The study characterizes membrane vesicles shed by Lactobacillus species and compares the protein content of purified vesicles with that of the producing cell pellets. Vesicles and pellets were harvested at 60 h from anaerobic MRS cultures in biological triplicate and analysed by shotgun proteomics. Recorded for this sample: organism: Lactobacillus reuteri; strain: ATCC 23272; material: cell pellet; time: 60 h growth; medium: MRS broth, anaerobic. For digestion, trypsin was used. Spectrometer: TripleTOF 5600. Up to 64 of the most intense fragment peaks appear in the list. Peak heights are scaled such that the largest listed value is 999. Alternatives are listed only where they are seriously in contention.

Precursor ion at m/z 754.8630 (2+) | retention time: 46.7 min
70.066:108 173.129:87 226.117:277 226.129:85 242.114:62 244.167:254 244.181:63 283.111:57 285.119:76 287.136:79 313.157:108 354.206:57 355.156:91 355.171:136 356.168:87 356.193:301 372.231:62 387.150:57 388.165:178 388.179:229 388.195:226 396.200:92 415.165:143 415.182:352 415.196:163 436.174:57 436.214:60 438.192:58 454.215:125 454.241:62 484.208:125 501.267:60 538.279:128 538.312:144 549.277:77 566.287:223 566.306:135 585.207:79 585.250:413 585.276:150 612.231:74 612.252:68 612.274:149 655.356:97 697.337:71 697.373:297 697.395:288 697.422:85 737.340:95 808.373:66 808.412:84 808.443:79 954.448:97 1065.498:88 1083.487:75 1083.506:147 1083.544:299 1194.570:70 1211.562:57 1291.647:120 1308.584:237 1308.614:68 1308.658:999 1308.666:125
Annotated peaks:
- 244.167: y2
- 372.231: y3
- 501.267: y4
- 697.395: y6
- 1083.544: y9
- 1308.658: y11
- 808.412: y7-17
- 1194.570: y10-17
- 1291.647: y11-17
- 173.129: a2
- 355.171: internal PQE
- 387.150: internal QEE
- 484.208: internal PQEE
- 612.274: internal PQEEQ
- 70.066: imm. P
Plausible peptides:
#1 SIPQEEQPVEQPK (prob. 99%)
PTMs: none
Monoisotopic mass: 1507.7518 Da
Mass error: -26.8 ppm
Protein match: Cell division protein FtsZ (ftsZ, A5VJ36)
Observed mass: 1507.711 Da
Residues the ladder does not order: S1-I2, P3-Q4, E5-Q7, P8-V9, P12-K13